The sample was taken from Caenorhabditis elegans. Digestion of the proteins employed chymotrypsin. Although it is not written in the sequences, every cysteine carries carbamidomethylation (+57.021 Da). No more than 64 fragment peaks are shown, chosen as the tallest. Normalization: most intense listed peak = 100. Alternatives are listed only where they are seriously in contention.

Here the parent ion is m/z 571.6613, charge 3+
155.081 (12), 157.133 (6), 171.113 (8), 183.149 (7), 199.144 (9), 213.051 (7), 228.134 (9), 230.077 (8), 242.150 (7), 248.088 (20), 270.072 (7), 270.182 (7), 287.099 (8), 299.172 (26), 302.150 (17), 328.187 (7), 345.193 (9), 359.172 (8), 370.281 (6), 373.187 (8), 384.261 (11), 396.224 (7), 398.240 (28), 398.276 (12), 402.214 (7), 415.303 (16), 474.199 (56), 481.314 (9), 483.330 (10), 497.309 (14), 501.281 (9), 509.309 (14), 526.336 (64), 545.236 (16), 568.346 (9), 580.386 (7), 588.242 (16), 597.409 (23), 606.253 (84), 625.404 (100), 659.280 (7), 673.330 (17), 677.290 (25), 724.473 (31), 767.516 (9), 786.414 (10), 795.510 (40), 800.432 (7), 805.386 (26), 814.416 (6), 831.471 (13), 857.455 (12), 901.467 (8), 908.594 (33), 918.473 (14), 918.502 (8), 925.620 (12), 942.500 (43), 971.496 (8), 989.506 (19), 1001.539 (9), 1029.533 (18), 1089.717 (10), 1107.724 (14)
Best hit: KVGLQVVAIKAPGFGDN
How sure: 99%
Mods: none
Formula: C78H129N21O22
Theoretical neutral mass: 1711.9621 Da
Precursor error: -0.0 ppm
Intensity explained: 72%
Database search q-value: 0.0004
Cleavage: one end was not made by the enzyme
Order not fixed by the main ion series: K1-L4, P12-G15, D16-N17
Fragment ions: 155.081 is int. PG; 171.113 is int. GL; 199.144 is int. VV; 228.134 is int. QV; 230.077 is y2-H2O; 242.150 is int. LQ; 248.088 is y2; 270.182 is int. VGL; 287.099 is y3-H2O; 299.172 is int. GLQ; 302.150 is int. PGF; 359.172 is int. PGFG; 370.281 is a4; 373.187 is int. APGF; 384.261 is int. AIKA; 398.240 is int. VGLQ; 398.276 is b4; 474.199 is int. PGFGD; 509.309 is b5-NH3; 526.336 is b5; 588.242 is y6-H2O; 597.409 is a6; 606.253 is y6; 625.404 is b6; 659.280 is y7-H2O; 677.290 is y7; 724.473 is b7; 767.516 is a8; 795.510 is b8; 805.386 is y8; 908.594 is b9; 918.473 is y9; 971.496 is y10-H2O; 989.506 is y10; 1089.717 is b11-H2O; 1107.724 is b11